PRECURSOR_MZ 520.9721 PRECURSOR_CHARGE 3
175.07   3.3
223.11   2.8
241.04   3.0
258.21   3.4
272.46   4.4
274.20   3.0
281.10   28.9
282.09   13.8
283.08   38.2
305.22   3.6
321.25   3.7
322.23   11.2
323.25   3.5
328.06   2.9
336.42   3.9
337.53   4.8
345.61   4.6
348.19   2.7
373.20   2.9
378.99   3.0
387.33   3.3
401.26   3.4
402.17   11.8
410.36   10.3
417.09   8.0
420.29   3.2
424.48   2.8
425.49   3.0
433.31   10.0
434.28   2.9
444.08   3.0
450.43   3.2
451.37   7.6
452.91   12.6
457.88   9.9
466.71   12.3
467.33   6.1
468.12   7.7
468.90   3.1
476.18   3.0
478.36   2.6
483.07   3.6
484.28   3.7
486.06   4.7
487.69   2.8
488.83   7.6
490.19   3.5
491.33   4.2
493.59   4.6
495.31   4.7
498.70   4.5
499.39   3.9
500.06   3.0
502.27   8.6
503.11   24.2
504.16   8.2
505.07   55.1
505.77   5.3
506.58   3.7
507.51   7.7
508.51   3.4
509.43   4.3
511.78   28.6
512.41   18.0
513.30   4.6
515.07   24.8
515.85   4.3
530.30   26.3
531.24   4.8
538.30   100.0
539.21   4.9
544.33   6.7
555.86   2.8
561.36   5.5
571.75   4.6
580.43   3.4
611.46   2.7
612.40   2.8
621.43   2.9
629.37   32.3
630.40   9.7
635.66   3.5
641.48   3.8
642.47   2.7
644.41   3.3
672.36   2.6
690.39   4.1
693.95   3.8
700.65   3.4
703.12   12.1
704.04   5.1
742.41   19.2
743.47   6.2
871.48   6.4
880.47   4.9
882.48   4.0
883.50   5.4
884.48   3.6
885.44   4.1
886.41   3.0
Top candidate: K(+304.21)QEELVQQVR (confidence 60%) / (+304.21)-KQEELVQQVR (confidence 35%)
Species: Homo sapiens | Measured neutral mass: 1559.894 Da
What each peak is for the leading candidate: y1+ (175.07); y2+ (274.20); y3+ (402.17); y4+ (530.30); y5+ (629.37); y6+ (742.41); y7+ (871.48); b2+ (561.36); b2++ (281.10); b3+ (690.39); b4++ (410.36); b5++ (466.71); y4-H2O+ (512.41); b5-H2O++ (457.88); precursor-H2O+++ (515.07); y4+ isotope (531.24); y5+ isotope (630.40); y6+ isotope (743.47)

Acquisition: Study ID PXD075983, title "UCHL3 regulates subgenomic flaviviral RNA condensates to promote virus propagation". Origin (species): Homo sapiens. Sample conditions: strain: HEK293; material: streptavidin pulldown of cell lysate; extract: biotinylated proteins (BASU proximity labelling, streptavidin enrichment); mixed conditions: ZIKV sfRNA-BoxB or control RNA motif, Zika virus or mock infection. The proteins underwent trypsin digestion. These are CID spectra acquired on Q Exactive HF. Fragment tolerance: 0.5 m/z.